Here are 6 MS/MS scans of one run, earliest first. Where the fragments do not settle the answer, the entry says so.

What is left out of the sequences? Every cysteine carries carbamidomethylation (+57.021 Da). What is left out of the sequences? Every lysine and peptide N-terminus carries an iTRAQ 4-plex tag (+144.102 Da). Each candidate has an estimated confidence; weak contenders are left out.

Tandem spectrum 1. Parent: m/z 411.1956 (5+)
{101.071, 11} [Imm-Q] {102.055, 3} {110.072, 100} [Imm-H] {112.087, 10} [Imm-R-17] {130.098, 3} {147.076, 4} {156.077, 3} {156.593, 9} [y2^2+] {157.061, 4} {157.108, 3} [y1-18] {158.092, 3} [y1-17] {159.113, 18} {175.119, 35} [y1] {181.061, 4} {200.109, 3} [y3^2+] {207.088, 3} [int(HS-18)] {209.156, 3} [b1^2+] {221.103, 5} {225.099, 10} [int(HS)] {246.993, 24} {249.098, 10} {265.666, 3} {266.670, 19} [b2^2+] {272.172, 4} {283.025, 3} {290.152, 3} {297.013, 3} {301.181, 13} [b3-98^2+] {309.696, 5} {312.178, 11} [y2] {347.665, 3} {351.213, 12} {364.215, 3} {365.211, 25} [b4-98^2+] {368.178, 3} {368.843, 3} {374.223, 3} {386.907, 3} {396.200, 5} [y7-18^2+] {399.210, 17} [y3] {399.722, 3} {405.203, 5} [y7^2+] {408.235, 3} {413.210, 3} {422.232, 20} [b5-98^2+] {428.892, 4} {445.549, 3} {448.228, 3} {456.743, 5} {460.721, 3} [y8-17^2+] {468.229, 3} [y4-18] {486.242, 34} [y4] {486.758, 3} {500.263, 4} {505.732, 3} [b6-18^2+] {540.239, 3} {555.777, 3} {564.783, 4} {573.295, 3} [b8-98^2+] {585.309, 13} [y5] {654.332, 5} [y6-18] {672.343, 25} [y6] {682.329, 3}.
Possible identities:
* KDS(ph)QNSSQHSVSSHR (prob. 0.85)
* KDSQNSS(ph)QHSVSSHR (prob. 0.10)
* KDSQNS(ph)SQHSVSSHR (prob. 0.05)
Too few site-determining ions to place the modification firmly.
Theoretical neutral mass: 2050.9425 Da; Backbone bonds with an ion: 9 of 14; Residues the ladder does not order: S3-Q8

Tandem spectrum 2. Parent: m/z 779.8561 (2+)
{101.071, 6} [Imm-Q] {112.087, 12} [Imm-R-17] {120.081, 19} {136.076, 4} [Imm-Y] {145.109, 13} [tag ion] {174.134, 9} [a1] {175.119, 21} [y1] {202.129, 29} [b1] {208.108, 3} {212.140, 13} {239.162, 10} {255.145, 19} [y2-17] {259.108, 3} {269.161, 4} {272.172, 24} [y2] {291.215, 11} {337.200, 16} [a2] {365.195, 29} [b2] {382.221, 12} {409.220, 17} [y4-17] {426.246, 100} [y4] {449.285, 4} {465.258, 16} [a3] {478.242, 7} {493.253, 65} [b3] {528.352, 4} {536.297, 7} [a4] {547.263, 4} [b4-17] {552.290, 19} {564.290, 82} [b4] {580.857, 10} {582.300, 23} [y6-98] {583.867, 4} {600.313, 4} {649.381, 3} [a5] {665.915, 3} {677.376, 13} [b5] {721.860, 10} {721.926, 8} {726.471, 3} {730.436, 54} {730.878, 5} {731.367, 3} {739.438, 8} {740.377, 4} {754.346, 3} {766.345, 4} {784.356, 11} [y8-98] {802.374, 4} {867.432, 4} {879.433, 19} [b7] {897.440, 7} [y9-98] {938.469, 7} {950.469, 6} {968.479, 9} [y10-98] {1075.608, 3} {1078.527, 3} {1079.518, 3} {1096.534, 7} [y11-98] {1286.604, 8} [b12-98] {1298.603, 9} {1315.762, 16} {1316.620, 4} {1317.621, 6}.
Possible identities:
* GYQALSDSS(ph)PGPR (prob. 0.85)
* GYQALSDS(ph)SPGPR (prob. 0.10)
Too few site-determining ions to place the modification firmly.
Theoretical neutral mass: 1557.6946 Da; Backbone bonds with an ion: 9 of 12; Residues the ladder does not order: S6-D7, S8-S9, P10-G11

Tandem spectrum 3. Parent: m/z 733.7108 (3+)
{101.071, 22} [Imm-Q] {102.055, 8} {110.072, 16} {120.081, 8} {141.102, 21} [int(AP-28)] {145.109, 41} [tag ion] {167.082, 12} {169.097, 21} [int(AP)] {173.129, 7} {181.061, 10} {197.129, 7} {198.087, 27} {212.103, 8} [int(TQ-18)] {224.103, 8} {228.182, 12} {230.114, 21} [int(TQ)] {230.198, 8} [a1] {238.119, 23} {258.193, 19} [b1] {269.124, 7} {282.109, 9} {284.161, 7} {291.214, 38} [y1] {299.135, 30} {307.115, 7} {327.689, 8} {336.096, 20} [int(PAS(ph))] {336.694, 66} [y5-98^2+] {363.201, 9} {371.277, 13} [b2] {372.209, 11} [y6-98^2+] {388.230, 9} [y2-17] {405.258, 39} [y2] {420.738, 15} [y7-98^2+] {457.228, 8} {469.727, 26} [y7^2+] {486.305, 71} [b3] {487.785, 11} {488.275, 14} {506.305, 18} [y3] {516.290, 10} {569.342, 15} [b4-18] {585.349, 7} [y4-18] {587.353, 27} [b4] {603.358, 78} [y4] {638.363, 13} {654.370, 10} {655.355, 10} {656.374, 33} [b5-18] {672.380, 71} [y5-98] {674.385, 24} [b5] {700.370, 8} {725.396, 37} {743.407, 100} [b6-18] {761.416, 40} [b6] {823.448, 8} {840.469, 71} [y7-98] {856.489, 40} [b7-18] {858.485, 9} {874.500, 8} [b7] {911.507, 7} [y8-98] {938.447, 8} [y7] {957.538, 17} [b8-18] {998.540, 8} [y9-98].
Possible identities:
* ILDTSSLTQSAPAS(ph)PTNK (prob. 0.99)
Theoretical neutral mass: 2198.1075 Da; Backbone bonds with an ion: 12 of 17; Residues the ladder does not order: T8-A11, P12-S14

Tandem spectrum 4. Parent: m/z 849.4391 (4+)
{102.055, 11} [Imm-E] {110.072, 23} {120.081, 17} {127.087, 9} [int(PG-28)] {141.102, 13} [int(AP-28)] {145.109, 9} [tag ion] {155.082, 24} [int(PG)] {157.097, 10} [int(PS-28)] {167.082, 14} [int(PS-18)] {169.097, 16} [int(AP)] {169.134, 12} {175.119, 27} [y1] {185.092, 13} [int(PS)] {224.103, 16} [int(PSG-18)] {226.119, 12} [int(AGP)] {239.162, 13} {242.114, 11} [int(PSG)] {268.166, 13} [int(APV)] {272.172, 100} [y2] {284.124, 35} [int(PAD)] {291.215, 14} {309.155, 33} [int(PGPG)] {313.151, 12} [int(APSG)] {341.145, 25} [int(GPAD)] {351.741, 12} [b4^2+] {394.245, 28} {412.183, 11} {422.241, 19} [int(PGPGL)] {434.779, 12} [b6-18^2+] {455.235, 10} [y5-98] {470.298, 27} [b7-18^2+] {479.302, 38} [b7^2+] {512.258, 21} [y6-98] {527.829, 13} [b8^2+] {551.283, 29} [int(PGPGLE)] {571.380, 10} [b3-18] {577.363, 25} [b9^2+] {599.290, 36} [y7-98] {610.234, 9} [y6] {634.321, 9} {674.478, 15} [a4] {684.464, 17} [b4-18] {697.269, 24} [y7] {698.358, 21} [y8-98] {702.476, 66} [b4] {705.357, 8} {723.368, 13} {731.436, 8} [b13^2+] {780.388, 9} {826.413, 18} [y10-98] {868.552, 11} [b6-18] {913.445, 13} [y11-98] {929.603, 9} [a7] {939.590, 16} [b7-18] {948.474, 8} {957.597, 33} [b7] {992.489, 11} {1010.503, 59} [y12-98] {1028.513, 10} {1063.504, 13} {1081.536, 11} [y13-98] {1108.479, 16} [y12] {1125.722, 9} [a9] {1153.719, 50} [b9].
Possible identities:
* KATLPSAPVPGPGLETAGPADAPSGAVSGGGS(ph)PR (prob. 0.90)
Theoretical neutral mass: 3393.7173 Da; Backbone bonds with an ion: 10 of 33; Residues the ladder does not order: K1-L4, P5-A7, P10-G13, L14-A22, P23-V27, G29-S32

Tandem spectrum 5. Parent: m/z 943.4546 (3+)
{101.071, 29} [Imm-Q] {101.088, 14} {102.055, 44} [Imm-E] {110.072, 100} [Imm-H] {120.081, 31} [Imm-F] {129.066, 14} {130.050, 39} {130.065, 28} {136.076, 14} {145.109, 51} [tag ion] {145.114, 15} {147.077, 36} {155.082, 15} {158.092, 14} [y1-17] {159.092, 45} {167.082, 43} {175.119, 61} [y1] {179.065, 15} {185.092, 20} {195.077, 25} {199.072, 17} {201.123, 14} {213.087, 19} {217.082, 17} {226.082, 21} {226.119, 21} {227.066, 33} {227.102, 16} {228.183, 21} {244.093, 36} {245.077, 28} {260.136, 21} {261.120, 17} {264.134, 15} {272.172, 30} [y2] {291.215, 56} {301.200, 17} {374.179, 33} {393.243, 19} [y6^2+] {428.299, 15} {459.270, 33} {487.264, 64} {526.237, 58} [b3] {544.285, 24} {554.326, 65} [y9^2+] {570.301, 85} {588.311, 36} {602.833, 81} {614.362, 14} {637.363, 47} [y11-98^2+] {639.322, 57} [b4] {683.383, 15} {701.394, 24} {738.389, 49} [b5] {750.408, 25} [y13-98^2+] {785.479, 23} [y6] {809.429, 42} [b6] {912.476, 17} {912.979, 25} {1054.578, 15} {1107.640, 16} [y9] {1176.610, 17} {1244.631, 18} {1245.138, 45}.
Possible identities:
* HEDLVAPSAS(ph)PEPS(ph)PPQPLFRPR (prob. 0.55)
* HEDLVAPS(ph)ASPEPS(ph)PPQPLFRPR (prob. 0.30)
Too few site-determining ions to place the modification firmly.

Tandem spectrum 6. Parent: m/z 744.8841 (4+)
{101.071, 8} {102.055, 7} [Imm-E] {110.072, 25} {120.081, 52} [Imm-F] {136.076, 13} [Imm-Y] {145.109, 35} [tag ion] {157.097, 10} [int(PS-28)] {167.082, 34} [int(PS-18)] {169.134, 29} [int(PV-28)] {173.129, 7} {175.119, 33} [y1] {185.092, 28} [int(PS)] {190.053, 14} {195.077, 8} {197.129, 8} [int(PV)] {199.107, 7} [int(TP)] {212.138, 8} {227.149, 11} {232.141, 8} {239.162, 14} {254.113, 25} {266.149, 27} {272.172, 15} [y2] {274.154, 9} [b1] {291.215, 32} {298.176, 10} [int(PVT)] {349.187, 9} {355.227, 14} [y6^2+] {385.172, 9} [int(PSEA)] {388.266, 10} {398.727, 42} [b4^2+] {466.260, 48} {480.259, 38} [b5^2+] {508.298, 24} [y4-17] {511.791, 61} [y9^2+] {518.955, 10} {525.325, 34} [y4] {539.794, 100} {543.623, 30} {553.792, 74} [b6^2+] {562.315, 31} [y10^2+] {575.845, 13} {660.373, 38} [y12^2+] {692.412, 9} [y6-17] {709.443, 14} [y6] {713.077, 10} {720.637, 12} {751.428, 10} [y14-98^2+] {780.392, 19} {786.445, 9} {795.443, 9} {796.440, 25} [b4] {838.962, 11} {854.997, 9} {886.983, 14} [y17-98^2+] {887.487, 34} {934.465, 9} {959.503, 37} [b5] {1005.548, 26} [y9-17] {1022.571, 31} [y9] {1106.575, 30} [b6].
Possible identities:
* ESYKYFPSSLS(ph)PVTPSEALPRPR (prob. 0.90)
Theoretical neutral mass: 2975.5038 Da; Backbone bonds with an ion: 11 of 22; Residues the ladder does not order: S2-K4, P7-S11, P12-V13, P15-E17, A18-L19, P20-R21

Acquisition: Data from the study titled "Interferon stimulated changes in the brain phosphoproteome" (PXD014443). The sample under study is from Mus musculus. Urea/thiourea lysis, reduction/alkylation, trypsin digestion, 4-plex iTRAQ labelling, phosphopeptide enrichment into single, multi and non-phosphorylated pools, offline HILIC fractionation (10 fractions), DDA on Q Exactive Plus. Protease for the digest: trypsin.